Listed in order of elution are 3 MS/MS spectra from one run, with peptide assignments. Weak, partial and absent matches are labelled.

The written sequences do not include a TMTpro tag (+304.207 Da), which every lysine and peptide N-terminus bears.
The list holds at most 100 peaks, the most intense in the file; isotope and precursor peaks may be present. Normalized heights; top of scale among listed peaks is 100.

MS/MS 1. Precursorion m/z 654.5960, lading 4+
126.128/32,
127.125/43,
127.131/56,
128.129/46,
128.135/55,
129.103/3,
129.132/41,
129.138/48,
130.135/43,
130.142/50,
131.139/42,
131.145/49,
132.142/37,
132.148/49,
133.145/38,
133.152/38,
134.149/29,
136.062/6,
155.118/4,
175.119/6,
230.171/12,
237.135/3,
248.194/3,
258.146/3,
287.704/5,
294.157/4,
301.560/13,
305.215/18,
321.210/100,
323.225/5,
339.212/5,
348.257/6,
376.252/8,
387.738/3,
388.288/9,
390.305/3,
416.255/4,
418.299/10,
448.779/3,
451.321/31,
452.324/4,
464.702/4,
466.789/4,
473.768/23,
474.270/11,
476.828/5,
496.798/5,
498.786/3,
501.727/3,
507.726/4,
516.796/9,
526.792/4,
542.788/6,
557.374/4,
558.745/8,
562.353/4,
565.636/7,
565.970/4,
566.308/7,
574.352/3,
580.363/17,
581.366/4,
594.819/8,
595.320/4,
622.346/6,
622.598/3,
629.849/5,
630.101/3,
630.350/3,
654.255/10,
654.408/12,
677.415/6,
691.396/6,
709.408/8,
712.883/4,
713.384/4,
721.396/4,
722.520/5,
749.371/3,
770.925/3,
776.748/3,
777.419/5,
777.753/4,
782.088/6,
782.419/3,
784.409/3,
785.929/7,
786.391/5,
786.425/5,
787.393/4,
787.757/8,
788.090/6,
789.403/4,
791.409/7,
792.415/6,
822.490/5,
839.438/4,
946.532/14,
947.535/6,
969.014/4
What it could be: {"IRQEDGQGPRPSS[Phospho]IEEK picked at isotope +1": "uncertain", "IRQEDGQGPRPS[Phospho]SIEEK picked at isotope +1": "uncertain"}
From protein: Caskin-1 (Caskin1, Q6P9K8) | Organism: Mus musculus
Matched peaks (best match): reporter = 126.128; reporter = 127.125; reporter = 127.131; reporter = 128.129; reporter = 128.135; reporter = 129.132; reporter = 129.138; reporter = 130.135; reporter = 130.142; reporter = 131.139; reporter = 131.145; reporter = 132.142; reporter = 132.148; reporter = 133.145; reporter = 133.152; reporter = 134.149; b2^2 = 287.704; whole tag = 305.215; a1 = 390.305; b4^2 = 416.255; b1 = 418.299; y1 = 451.321; y1 iso1 = 452.324; b5^2 = 473.768; b5^2 iso1 = 474.270; b2-NH3 = 557.374; y2-H2O = 562.353; b7^2 = 566.308; y2 = 580.363; y2 iso1 = 581.366; b8^2 = 594.819; b8^2 iso1 = 595.320; precursor-H3PO4^4 = 629.849; precursor-H3PO4^4 iso1 = 630.101; precursor-H3PO4^4 iso2 = 630.350; y3-H2O = 691.396; y3 = 709.408; b10-NH3^2 = 712.883; b10-NH3^2 iso1 = 713.384; b10^2 = 721.396; y12-H3PO4^2 = 785.929; y12-H3PO4^2 iso1 = 786.425; y4 = 822.490; b5 = 946.532; b5 iso1 = 947.535; b15-H3PO4^2 = 969.014

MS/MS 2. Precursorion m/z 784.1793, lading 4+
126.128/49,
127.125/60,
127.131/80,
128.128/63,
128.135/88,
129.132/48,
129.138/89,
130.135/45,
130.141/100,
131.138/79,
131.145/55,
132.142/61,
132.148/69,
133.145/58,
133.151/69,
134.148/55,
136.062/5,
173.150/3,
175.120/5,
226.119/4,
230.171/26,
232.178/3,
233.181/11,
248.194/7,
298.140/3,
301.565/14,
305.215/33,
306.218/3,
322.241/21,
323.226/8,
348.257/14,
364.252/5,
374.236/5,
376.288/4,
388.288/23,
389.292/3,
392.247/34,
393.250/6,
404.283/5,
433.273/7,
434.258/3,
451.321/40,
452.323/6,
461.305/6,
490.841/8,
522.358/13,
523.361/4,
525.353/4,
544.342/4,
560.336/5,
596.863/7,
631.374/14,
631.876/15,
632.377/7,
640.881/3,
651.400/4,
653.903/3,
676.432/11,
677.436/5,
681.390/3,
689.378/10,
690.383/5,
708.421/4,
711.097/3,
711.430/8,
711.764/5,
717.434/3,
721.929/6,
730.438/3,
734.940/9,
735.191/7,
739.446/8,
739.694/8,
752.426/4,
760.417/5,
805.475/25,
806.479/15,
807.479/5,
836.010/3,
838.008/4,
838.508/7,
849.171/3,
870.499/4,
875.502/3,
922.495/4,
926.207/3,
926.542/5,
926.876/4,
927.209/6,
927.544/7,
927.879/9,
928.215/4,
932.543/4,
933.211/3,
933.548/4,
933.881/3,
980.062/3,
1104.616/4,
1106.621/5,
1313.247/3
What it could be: {"SPAEAKS[Phospho]PATVKS[Phospho]PGEAK picked at isotope +2": "secure"}
Mods: phosphorylation on S7 and phosphorylation on S13 | Theoretical neutral mass: 3130.6823 Da | Backbone bonds with an ion: 11 of 17 | From protein: Neurofilament heavy polypeptide (Nefh, P19246) | Organism: Mus musculus
Matched peaks: reporter = 126.128; reporter = 127.125; reporter = 127.131; reporter = 128.128; reporter = 128.135; reporter = 129.132; reporter = 129.138; reporter = 130.135; reporter = 130.141; reporter = 131.138; reporter = 131.145; reporter = 132.142; reporter = 132.148; reporter = 133.145; reporter = 133.151; reporter = 134.148; internal PAE = 298.140; whole tag = 305.215; whole tag iso1 = 306.218; a1 = 364.252; b1 = 392.247; b1 iso1 = 393.250; y1 = 451.321; y1 iso1 = 452.323; a2 = 461.305; y2 = 522.358; y2 iso1 = 523.361; b3 = 560.336; b6^2 = 596.863; b7-H3PO4^2 = 631.374; b7-H3PO4^2 iso1 = 631.876; b7-H3PO4^2 iso2 = 632.377; y3 = 651.400; y7-H3PO4^2 = 653.903; b4 = 689.378; b4 iso1 = 690.383; y4 = 708.421; y8^2 = 752.426; b5 = 760.417; y5 = 805.475; y5 iso1 = 806.479; y5 iso2 = 807.479; y11-H3PO4^2 = 838.008; y11-H3PO4^2 iso1 = 838.508

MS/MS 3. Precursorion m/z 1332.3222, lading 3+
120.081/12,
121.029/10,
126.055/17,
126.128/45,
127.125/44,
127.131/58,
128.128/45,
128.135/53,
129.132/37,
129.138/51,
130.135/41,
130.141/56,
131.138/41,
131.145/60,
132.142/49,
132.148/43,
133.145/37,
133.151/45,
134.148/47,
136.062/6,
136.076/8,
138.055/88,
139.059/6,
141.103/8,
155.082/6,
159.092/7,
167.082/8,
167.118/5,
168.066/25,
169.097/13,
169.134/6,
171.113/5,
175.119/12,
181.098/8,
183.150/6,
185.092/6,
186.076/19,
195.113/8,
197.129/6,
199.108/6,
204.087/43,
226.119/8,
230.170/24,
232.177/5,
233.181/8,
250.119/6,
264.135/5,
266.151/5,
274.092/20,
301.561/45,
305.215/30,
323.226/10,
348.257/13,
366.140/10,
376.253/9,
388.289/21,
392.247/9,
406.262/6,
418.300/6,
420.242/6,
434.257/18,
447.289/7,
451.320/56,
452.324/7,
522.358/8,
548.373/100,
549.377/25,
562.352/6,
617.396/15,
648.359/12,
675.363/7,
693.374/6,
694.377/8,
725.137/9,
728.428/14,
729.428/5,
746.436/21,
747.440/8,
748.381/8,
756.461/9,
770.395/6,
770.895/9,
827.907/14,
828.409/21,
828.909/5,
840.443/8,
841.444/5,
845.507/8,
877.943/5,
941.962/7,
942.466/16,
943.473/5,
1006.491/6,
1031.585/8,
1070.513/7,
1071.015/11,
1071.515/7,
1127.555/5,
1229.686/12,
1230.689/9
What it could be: {"ENAEKDEDDVEQELANLDPTWVES[Phospho]PK picked at isotope +2": "secure"}
Mods: phosphorylation on S24 | Theoretical neutral mass: 3991.9398 Da | Backbone bonds with an ion: 9 of 25 | From protein: SRSF protein kinase 2 (Srpk2, O54781) | Organism: Mus musculus
Matched peaks: reporter = 126.128; reporter = 127.125; reporter = 127.131; reporter = 128.128; reporter = 128.135; reporter = 129.132; reporter = 129.138; reporter = 130.135; reporter = 130.141; reporter = 131.138; reporter = 131.145; reporter = 132.142; reporter = 132.148; reporter = 133.145; reporter = 133.151; reporter = 134.148; imm W = 159.092; whole tag = 305.215; a1 = 406.262; b1 = 434.257; y1 = 451.320; y1 iso1 = 452.324; y2 = 548.373; y2 iso1 = 549.377; y3-H3PO4 = 617.396; b6^2 = 648.359; y4-H3PO4 = 746.436; y4-H3PO4 iso1 = 747.440; b4 = 748.381; b8^2 = 770.395; b8^2 iso1 = 770.895; b9^2 = 827.907; b9^2 iso1 = 828.409; b9^2 iso2 = 828.909; y5-H3PO4 = 845.507; b11^2 = 941.962; b11^2 iso1 = 942.466; y6-H3PO4 = 1031.585; b13^2 = 1070.513; b13^2 iso1 = 1071.015; b13^2 iso2 = 1071.515; y8-H3PO4 = 1229.686; y8-H3PO4 iso1 = 1230.689

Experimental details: The biological source of the sample is Mus musculus. Recorded for this sample: material: brain. The sample was digested using trypsin. Tandem mass spectra were obtained on Q Exactive HF by means of HCD fragmentation.